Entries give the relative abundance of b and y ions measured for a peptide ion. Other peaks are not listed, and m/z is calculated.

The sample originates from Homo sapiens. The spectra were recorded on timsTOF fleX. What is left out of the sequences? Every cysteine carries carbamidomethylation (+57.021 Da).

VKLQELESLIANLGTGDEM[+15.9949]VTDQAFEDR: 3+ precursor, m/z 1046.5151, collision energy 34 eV
mz=419.188 int=66.7 y(3); mz=469.313 int=57.9 b(4); mz=566.257 int=41.2 y(4); mz=577.345 int=41.2 b(10)²⁺; mz=637.294 int=60.5 y(5)
mz=711.440 int=63.1 b(6); mz=765.353 int=57.0 y(6); mz=840.483 int=20.2 b(7); mz=843.849 int=100.0 y(15)²⁺; mz=880.380 int=44.7 y(7)
mz=981.427 int=89.5 y(8); mz=992.931 int=40.4 y(18)²⁺; mz=1029.525 int=53.5 b(19)²⁺; mz=1040.599 int=28.1 b(9); mz=1079.059 int=77.2 b(20)²⁺
mz=1080.496 int=34.2 y(9); mz=1129.583 int=25.4 b(21)²⁺; mz=1153.683 int=56.2 b(10); mz=1214.053 int=33.3 y(22)²⁺; mz=1224.720 int=36.0 b(11)
mz=1227.531 int=51.8 y(10); mz=1251.126 int=57.0 b(23)²⁺; mz=1338.763 int=25.4 b(12); mz=1356.574 int=23.7 y(11); mz=1360.178 int=38.6 b(25)²⁺
mz=1424.700 int=42.1 b(26)²⁺; mz=1508.868 int=36.0 b(14); mz=1528.622 int=9.6 y(13); mz=1609.916 int=16.7 b(15)

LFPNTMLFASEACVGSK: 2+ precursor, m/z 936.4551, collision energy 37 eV
mz=291.166 int=44.7 y(3); mz=472.255 int=23.3 b(4); mz=550.265 int=21.4 y(5); mz=573.303 int=22.3 b(5); mz=621.302 int=40.8 y(6)
mz=704.344 int=55.3 b(6); mz=750.345 int=70.8 y(7); mz=817.428 int=48.5 b(7); mz=837.377 int=56.3 y(8); mz=908.414 int=100.0 y(9)
mz=964.496 int=40.8 b(8); mz=1035.533 int=17.5 b(9); mz=1055.483 int=41.7 y(10); mz=1122.565 int=61.2 b(10); mz=1168.567 int=40.8 y(11)
mz=1299.607 int=41.7 y(12); mz=1322.645 int=28.1 b(12); mz=1581.744 int=28.1 b(14)

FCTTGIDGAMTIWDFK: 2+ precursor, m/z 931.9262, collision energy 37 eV
mz=294.181 int=60.4 y(2); mz=308.106 int=48.3 b(2); mz=409.154 int=48.3 b(3); mz=409.208 int=59.3 y(3); mz=567.223 int=36.3 b(5)
mz=595.287 int=28.6 y(4); mz=680.307 int=100.0 b(6); mz=708.372 int=12.1 y(5); mz=795.334 int=45.0 b(7); mz=809.419 int=87.9 y(6)
mz=852.356 int=75.8 b(8); mz=923.393 int=53.9 b(9); mz=940.460 int=59.3 y(7); mz=1011.497 int=27.5 y(8); mz=1054.433 int=24.2 b(10)
mz=1068.518 int=41.7 y(9); mz=1183.545 int=40.6 y(10); mz=1296.629 int=69.2 y(11); mz=1353.651 int=35.2 y(12); mz=1555.746 int=9.9 y(14)